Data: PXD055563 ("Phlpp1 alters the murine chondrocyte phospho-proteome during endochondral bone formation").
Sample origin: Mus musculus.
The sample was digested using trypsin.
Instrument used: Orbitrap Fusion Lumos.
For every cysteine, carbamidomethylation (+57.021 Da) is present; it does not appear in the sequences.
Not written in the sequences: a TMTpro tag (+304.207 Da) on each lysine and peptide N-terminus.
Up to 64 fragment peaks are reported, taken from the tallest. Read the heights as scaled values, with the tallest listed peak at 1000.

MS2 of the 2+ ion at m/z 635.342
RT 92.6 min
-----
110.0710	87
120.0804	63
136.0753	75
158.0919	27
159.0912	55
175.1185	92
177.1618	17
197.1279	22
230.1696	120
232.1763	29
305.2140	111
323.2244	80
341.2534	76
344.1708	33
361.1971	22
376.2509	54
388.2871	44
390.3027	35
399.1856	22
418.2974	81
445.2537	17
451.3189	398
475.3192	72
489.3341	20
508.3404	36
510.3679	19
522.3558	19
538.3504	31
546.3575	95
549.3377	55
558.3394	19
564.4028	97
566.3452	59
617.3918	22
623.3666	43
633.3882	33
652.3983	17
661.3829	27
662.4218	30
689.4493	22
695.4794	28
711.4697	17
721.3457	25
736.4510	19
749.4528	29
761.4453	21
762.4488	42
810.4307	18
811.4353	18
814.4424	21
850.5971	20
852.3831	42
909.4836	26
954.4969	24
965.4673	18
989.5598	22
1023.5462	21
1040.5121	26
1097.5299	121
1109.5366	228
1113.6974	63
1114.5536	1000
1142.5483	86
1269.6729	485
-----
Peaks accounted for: {"y1 +R": 175.1185, "y2 +W": 361.1971, "y5 +LSC": 721.3457, "y6 +M": 852.3831, "b1 +L": 418.2974, "b2 +M": 549.3377, "b3 +L": 662.4218, "b4 +S": 749.4528, "b5 +C": 909.4836, "y1-NH3": 158.0919, "y2-NH3": 344.1708, "a1": 390.3027, "p": 1269.6729, "imm(W)": 159.0912, "whole tag": 305.2140}
ID: LMLSCWR (prob. 90%)
PTMs: only the fixed ones
Molecular formula: C50[13C]7H93N13[15N]2O13S2
Backbone bonds with an ion: 6 of 6
Measured neutral mass: 1268.669 Da
Order not shown by the fragments: none